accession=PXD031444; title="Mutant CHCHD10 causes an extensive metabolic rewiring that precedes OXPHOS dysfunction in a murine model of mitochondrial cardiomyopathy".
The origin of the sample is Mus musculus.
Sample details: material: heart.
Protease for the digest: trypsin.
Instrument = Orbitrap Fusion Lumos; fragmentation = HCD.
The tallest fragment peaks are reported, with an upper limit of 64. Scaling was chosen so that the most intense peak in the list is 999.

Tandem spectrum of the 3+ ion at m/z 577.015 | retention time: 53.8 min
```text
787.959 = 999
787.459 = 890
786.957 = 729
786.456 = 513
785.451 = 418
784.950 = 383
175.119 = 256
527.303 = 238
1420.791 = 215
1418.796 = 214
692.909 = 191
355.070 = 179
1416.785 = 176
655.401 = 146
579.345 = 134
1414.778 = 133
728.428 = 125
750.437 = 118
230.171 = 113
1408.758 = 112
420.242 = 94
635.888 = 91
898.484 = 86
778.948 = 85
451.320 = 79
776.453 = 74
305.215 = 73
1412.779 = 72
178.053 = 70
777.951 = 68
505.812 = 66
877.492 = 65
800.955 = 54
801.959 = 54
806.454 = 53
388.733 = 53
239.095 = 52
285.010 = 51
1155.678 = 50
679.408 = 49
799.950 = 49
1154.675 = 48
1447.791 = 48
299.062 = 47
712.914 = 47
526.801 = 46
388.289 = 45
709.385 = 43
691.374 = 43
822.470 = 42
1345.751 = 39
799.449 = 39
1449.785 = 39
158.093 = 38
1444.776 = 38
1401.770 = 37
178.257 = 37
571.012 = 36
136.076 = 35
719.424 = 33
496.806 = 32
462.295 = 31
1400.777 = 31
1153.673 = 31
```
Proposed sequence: (tmtpro)-DK(tmtpro)ASFLNAVR
Match confidence: very strong, 99%
Mods: a TMTpro tag on the N-terminus and a TMTpro tag on K2
Monoisotopic mass: 1728.0179 Da
Share of listed intensity explained: 17%
Bond coverage: 9 of 9
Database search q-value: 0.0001
From protein: Evolutionarily conserved signaling intermediate in Toll pathway, mitochondrial (Ecsit, Q9QZH6)
Location: 85-94
Protein's organism: Mus musculus
Neutral mass: 1728.023 Da
Order not shown by the fragments: none
Interpreted peaks: {"y1": 175.12, "b7^2+": 692.91, "y9^2+": 655.40, "b5^2+": 579.35, "b8^2+": 728.43, "b1": 420.24, "b6^2+": 635.89, "cleaved tag": 305.22, "b4^2+": 505.81, "y8": 877.49, "y7": 806.45, "y1-NH3": 158.09, "precursor-H2O^3+": 571.01, "y6": 719.42, "b4-H2O^2+": 496.81, "b3^2+": 462.30}